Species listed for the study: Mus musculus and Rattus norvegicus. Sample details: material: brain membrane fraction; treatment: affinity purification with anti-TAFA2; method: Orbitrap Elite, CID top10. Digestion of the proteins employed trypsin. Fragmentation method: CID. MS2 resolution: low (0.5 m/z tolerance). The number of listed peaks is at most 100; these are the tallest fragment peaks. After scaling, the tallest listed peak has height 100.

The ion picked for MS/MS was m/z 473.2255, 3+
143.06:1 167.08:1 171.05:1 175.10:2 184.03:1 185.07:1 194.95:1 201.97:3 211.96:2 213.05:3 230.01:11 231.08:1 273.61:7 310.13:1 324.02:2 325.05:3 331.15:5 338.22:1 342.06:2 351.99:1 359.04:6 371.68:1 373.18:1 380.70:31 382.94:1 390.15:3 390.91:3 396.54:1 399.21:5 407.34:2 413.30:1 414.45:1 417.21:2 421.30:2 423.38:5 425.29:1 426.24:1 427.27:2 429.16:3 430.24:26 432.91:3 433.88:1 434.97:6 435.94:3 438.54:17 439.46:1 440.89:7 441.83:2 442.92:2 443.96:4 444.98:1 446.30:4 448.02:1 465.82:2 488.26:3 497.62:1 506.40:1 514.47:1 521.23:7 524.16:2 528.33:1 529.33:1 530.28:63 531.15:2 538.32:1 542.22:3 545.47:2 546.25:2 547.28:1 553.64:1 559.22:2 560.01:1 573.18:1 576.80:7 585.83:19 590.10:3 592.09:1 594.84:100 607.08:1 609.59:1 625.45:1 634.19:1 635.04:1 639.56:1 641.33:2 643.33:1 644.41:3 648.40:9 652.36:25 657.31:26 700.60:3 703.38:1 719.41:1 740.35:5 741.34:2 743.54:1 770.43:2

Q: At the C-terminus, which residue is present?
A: Residue: arginine (R).

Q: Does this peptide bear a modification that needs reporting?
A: None.

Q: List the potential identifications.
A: NDEEAVVDRGGTR
Match probability: 99%

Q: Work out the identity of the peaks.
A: b2-17 (213.05), b2 (230.01), b3 (359.04), y7(2+) (380.70), y4 (390.15), y8(2+) (430.24), b4 (488.26), y10(2+) (530.28), b5-17 (542.22), y5 (546.25), y11-18(2+) (585.83), y11(2+) (594.84), y12(2+) (652.36)